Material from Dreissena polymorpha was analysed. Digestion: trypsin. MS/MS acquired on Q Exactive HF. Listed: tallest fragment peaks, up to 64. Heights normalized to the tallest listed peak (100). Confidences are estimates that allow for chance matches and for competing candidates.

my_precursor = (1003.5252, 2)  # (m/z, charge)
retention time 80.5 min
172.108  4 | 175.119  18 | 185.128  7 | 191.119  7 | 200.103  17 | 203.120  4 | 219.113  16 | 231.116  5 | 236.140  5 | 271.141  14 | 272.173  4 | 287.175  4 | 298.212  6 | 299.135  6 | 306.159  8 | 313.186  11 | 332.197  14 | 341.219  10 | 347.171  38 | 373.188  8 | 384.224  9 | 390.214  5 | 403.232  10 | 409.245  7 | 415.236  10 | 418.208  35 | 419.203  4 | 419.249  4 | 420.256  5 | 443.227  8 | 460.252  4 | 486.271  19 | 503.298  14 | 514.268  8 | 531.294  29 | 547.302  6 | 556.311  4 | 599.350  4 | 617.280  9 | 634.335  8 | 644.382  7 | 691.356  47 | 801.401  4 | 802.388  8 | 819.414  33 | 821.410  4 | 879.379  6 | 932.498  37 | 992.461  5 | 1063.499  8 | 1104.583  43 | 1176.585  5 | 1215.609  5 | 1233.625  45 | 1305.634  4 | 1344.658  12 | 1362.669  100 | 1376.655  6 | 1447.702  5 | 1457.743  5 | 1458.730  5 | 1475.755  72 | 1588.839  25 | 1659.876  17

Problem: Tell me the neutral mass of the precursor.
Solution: From (m/z − 1.00728) × 2 we get 2005.036 Da.

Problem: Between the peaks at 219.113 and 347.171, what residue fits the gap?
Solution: The peaks are 128.058 apart, matching glutamine (Q) with residue mass 128.059.

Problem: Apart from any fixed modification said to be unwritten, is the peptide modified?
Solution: None.

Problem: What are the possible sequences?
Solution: FAQALIEETALQGSQLMR, probability 99%

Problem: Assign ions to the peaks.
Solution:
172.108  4 [internal AQ-28] | 175.119  18 [y1] | 185.128  7 [internal AL] | 191.119  7 [a2] | 200.103  17 [internal AQ] | 203.120  4 [none] | 219.113  16 [b2] | 231.116  5 [none] | 236.140  5 [none] | 271.141  14 [internal AQA] | 272.173  4 [none] | 287.175  4 [none] | 298.212  6 [internal ALI] | 299.135  6 [none] | 306.159  8 [y2] | 313.186  11 [internal QAL] | 332.197  14 [none] | 341.219  10 [none] | 347.171  38 [b3] | 373.188  8 [internal QLM] | 384.224  9 [internal AQAL] | 390.214  5 [a4] | 403.232  10 [none] | 409.245  7 [none] | 415.236  10 [none] | 418.208  35 [b4] | 419.203  4 [none] | 419.249  4 [none] | 420.256  5 [none] | 443.227  8 [none] | 460.252  4 [none] | 486.271  19 [none] | 503.298  14 [a5] | 514.268  8 [b5-17] | 531.294  29 [b5] | 547.302  6 [y4] | 556.311  4 [none] | 599.350  4 [none] | 617.280  9 [none] | 634.335  8 [y5] | 644.382  7 [b6] | 691.356  47 [y6] | 801.401  4 [y7-18] | 802.388  8 [y7-17] | 819.414  33 [y7] | 821.410  4 [none] | 879.379  6 [none] | 932.498  37 [y8] | 992.461  5 [none] | 1063.499  8 [none] | 1104.583  43 [y10] | 1176.585  5 [none] | 1215.609  5 [y11-18] | 1233.625  45 [y11] | 1305.634  4 [none] | 1344.658  12 [y12-18] | 1362.669  100 [y12] | 1376.655  6 [none] | 1447.702  5 [none] | 1457.743  5 [y13-18] | 1458.730  5 [y13-17] | 1475.755  72 [y13] | 1588.839  25 [y14] | 1659.876  17 [y15]
Likely interfering peptide: MVVTGAAAEIALFDAC[+57.0215]NPR (2+, m/z 1003.49): 231.116 [b2], 272.173 [y2], 617.280 [y5], 879.379 [y7], 992.461 [y8], 1063.499 [y9], 1176.585 [y10], 1305.634 [y11], 1376.655 [y12], 1447.702 [y13]